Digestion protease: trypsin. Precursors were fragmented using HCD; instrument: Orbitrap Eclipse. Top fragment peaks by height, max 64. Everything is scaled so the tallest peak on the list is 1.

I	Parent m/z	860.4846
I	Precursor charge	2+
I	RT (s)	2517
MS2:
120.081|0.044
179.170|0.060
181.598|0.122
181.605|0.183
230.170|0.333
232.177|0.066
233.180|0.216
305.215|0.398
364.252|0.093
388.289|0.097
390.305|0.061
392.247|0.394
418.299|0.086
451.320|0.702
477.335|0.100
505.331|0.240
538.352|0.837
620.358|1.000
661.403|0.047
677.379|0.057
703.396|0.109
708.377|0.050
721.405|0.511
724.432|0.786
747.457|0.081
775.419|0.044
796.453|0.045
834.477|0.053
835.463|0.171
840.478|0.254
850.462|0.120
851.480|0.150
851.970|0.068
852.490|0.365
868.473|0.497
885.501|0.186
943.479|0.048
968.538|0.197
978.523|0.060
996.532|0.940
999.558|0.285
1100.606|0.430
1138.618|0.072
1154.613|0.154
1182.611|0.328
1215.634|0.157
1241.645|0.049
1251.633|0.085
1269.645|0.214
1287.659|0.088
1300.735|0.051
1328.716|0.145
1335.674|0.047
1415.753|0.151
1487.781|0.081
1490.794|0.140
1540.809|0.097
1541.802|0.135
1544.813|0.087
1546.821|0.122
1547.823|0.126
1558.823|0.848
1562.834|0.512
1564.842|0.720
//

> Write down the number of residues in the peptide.
Residues: 9.

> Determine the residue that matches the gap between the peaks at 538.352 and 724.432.
With a residue mass of 186.079, tryptophan (W) matches the gap of 186.080.

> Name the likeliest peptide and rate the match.
[TMTpro]-SLDTFQWSK[TMTpro] (0.99)

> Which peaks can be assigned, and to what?
451.320 = y1; 538.352 = y2; 724.432 = y3; 852.490 = y4; 999.558 = y5; 1100.606 = y6; 1215.634 = y7; 1328.716 = y8; 392.247 = b1; 505.331 = b2; 620.358 = b3; 721.405 = b4; 868.473 = b5; 996.532 = b6; 1182.611 = b7; 1269.645 = b8; 834.477 = y4-18; 835.463 = y4-17; 703.396 = b4-18; 850.462 = b5-18; 978.523 = b6-18; 1251.633 = b8-18; 364.252 = a1; 477.335 = a2; 840.478 = a5; 968.538 = a6; 1154.613 = a7; 1241.645 = a8; 851.480 = prec-18^2+; 851.970 = prec-17^2+; 120.081 = immonium F; 305.215 = intact tag

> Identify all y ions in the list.
y1, y2, y3, y4, y5, y6, y7 and y8.

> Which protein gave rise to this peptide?
Kelch domain-containing protein 4 (Klhdc4, Q921I2), residues 212 to 220.

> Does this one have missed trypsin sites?
None.

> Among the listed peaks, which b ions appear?
b1, b2, b3, b4, b5, b6, b7 and b8.